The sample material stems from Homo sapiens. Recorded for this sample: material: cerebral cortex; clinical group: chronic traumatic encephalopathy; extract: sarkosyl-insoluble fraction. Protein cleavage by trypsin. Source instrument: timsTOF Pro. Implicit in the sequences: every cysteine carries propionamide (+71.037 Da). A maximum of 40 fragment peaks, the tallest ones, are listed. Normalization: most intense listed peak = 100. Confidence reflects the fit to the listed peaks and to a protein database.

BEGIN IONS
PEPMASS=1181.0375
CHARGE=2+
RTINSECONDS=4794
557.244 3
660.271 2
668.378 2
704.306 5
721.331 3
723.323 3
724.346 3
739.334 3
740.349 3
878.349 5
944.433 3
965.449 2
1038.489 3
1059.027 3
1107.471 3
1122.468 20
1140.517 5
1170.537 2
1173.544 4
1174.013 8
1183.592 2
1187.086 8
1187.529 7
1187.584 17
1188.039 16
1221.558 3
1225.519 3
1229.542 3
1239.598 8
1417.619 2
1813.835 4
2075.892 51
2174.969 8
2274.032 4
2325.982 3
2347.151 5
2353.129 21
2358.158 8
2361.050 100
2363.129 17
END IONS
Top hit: SVVPWVNDQDVPFCPDCGNK [90%]
Formula: C103H153N27O33S2 | Monoisotopic mass: 2360.0566 Da | Matched intensity: 56% | Cleavages seen: 8 of 19 | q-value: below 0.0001 | Taxon: Homo sapiens | Precursor neutral mass: 2360.060 Da | Order not fixed by the main ion series: P4-V6, N7-D10, P12-F13, P15-K20
What each peak is:
ion	m/z
y11-NH3^2+	660.271
b6	668.378
y6	704.306
y7	878.349
y9	1122.468
b10	1140.517
b11	1239.598
y17	2075.892
y18	2174.969
y19	2274.032
precursor	2361.050